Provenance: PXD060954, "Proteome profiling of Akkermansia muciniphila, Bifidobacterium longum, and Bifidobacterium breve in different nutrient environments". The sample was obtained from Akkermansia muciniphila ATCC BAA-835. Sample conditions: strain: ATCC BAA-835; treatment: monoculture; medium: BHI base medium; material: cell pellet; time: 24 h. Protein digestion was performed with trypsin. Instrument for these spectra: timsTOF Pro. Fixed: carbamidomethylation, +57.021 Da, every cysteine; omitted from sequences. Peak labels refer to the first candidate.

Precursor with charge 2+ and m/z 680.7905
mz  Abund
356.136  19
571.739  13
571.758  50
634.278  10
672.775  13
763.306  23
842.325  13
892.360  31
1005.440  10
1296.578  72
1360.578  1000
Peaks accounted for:
m/z 1360.58: precursor
m/z 571.76: y9²⁺
m/z 892.36: y7
m/z 763.31: y6
m/z 356.14: b3
m/z 842.33: b7
m/z 634.28: y5
m/z 1005.44: y8
Call: M[+15.9949]AHLEEDENTR 90%
PTMs: oxidation on M1; Chemical formula: C53H85N17O23S; Calculated mass: 1359.5725 Da; Explained intensity: 92%; Protein: Disulfide bond chaperones of the HSP33 family-like protein (Amuc_1025, B2UQW6); Protein's organism: Akkermansia muciniphila